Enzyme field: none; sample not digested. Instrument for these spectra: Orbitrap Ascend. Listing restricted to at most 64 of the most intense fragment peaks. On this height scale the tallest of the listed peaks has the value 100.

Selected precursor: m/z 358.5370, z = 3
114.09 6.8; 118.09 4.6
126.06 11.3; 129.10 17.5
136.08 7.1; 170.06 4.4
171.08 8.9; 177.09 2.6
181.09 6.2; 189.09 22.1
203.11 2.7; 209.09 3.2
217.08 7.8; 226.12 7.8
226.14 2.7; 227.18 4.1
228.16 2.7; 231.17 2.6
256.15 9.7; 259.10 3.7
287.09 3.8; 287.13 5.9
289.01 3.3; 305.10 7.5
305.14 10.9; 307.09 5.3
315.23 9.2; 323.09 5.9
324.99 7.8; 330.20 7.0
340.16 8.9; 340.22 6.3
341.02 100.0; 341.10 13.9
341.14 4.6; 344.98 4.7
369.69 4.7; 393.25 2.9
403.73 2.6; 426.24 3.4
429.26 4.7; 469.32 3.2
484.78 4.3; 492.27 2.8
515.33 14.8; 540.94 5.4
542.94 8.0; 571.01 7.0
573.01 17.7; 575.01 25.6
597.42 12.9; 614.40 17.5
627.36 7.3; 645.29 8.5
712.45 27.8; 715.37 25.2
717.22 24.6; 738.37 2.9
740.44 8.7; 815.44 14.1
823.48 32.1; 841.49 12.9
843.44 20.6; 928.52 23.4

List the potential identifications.
1. SEDKVRQLV 99%

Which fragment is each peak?
118.09 y1, 189.09 a2, 217.08 b2, 231.17 y2, 429.26 y7²⁺, 484.78 y8-H2O²⁺, 515.33 y4, 614.40 y5, 715.37 b6, 815.44 a7, 843.44 b7

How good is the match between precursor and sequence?
Calculated m/z 358.5365 implies an error of +1.4 ppm.